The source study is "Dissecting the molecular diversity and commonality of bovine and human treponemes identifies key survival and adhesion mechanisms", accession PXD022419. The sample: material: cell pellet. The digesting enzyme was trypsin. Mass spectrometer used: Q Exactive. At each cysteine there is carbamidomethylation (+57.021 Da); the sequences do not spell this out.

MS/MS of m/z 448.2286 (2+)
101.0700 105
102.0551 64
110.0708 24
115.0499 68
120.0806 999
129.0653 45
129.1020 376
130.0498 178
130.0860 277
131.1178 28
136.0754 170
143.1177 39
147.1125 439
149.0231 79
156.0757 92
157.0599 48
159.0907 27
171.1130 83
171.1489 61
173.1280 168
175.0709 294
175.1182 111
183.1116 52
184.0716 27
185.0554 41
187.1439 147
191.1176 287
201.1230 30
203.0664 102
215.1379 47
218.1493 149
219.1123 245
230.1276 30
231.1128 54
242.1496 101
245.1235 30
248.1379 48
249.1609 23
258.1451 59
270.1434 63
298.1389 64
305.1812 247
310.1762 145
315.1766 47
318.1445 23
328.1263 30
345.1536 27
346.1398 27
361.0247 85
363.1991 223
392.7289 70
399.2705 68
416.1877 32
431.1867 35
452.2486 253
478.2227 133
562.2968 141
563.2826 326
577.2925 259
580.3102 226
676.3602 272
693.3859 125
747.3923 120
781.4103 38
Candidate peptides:
  DSIQFSAK, firm
Mods: none | Molecular formula: C39H62N10O14 | Calculated monoisotopic mass: 894.4447 Da | Cleavages seen: 6 of 7 | Source protein: Protein HflK (HMPREF9195_02293, A0AA87TE12) | Measured neutral mass: 894.443 Da
Explained peaks:
imm Q: 101.0700
imm F: 120.0806
y1-18: 129.1020
y1-17: 130.0860
y1: 147.1125
a2: 175.0709
b2-18: 185.0554
y2-17: 201.1230
b2: 203.0664
y2: 218.1493
internal IQ: 242.1496
b3-18: 298.1389
y3: 305.1812
y4: 452.2486
y5-18: 562.2968
y5-17: 563.2826
y5: 580.3102
y6-17: 676.3602
y6: 693.3859
Another precursor seems to contribute: FAVVDTSR, charge 2, m/z 447.74; its peaks: y1 175.1182, b2 219.1123, y3 363.1991, y4 478.2227, y5 577.2925, y7 747.3923